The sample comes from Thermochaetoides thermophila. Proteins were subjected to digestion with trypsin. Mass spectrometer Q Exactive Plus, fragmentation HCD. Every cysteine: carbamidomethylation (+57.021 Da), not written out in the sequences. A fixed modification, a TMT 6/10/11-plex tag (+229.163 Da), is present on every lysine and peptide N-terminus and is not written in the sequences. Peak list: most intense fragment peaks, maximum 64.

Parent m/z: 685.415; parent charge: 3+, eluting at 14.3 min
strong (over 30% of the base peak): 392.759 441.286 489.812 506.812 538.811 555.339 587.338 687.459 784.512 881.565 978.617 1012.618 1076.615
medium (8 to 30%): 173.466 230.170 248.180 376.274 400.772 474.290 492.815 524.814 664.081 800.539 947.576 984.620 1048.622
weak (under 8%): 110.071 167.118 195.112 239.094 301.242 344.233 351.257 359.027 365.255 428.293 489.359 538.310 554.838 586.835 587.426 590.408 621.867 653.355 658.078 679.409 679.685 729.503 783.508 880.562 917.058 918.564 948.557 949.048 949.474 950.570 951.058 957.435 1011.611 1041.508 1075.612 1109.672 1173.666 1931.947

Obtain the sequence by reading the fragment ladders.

In neutral form, the 3+ precursor at m/z 685.415 has a mass of 2053.223 Da.

y series (read from the C-terminus; start 19.018, water plus a proton):
y1 376.274: +357.256 = K(+229.16)
y2 489.359: +113.085 = L/I
y3 590.408: +101.049 = T
y4 687.459: +97.051 = P
y5 784.512: +97.053 = P
y6 881.565: +97.053 = P
y7 978.617: +97.052 = P
Interval from the last y ion to the full peptide (MH+): 1075.61 = residues not identified by this step

b series, read from the N-terminus, starting from a proton (1.007):
b1 587.426: +586.419 = K(+229.16) with the terminal +229.16
b3 729.503: +142.077 = possibly A + A
b4 800.539: +71.036 = A
b5 947.576: +147.037 = M(+15.99)
b6 1076.615: +129.039 = E
b7 1173.666: +97.051 = P

The steps fix K(142.077 Da)AM(ox)EPPPPTLK, where a mass stands for residues that they leave open. Mass does not tell L from I, so L stands for either.

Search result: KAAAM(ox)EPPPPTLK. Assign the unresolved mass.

142.077 Da is AA, whose residues add up to 142.074.
The whole peptide comes to 2053.221 Da, against 2053.223 measured.

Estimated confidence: 99%
Assigned peaks:
int PP-28	167.12
int PP	195.11
intact tag	230.17
y4^2+	344.23
b3^2+	365.26
y1	376.27
y5^2+	392.76
b4^2+	400.77
y6^2+	441.29
b5^2+	474.29
y2	489.36
y7^2+	489.81
b6^2+	538.81
b7^2+	587.34
b1	587.43
y3	590.41
precursor-64^3+	664.08
precursor-18^3+	679.41
y4	687.46
b3	729.50
b4-17	783.51
y5	784.51
b4	800.54
y6	881.57
b5	947.58
y7	978.62
b6-64	1012.62
a6	1048.62
b6	1076.62
b7-64	1109.67
b7	1173.67